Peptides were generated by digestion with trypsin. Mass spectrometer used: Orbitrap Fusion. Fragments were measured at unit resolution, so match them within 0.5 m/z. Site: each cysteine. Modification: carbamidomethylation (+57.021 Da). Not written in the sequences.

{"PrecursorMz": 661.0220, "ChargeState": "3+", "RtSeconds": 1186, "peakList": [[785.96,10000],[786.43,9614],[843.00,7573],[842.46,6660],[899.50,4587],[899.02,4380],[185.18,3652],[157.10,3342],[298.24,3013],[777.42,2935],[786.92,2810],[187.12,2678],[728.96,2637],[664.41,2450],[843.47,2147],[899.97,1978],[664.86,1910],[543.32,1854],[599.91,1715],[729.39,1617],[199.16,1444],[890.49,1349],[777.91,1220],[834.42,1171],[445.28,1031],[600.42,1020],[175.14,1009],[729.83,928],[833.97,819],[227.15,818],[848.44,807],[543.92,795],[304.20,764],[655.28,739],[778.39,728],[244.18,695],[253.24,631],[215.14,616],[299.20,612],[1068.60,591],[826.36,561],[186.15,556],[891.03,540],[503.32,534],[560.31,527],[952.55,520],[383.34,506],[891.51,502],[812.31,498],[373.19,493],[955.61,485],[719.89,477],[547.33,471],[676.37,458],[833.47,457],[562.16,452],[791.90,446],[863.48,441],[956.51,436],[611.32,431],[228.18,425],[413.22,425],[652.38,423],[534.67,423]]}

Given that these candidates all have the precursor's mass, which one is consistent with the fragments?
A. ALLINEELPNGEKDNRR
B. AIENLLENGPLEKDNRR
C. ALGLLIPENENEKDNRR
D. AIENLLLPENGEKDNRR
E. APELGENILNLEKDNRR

ALLINEELPNGEKDNRR, choice A. Ion types: b and y; matched: 14 for A, 11 for B, 8 for C, 10 for D and 8 for E.

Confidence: 0.99
Fragment annotation:
a2 or y1-H2O	157.10
y1	175.14
b2	185.18
b3	298.24
y3	445.28
y9²⁺ or y4-NH3	543.32
y4	560.31
y10²⁺ or y15³⁺	599.91
y11²⁺	664.41
y12²⁺	728.96
y13²⁺	785.96
y14²⁺	842.46
y15²⁺	899.02
y16²⁺	955.61